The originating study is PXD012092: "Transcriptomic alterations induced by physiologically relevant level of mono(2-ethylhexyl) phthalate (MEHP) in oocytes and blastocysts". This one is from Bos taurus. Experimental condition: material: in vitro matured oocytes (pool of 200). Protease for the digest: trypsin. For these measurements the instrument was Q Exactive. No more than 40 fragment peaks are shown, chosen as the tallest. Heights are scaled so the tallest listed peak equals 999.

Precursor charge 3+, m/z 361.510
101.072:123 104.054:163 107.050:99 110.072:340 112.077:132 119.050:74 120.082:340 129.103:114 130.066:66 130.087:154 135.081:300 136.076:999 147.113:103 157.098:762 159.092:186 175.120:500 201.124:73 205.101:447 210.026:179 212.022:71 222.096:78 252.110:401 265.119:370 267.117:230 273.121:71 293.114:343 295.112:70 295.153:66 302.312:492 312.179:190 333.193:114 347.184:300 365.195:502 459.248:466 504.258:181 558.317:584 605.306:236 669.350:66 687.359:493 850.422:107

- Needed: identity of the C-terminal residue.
  Arginine (R)

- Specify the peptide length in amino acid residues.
  8 residues.

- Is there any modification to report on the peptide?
  Negative.

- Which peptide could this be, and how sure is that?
  TMYEVFHR, probability 99%

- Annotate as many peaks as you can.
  {"M immonium": 104.054, "H immonium": 110.072, "F immonium": 120.082, "Y immonium": 136.076, "y1": 175.120, "a2": 205.101, "int YE-28": 265.119, "int MY-28": 267.117, "int YE": 293.114, "int MY": 295.112, "y2-17": 295.153, "y2": 312.179, "y3": 459.248, "y4": 558.317, "y5-18": 669.350, "y5": 687.359, "y6": 850.422}

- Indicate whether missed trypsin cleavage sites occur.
  Zero missed sites.

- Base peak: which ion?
  At m/z 136.076 the ion is Y immonium, which denotes the immonium ion of tyrosine.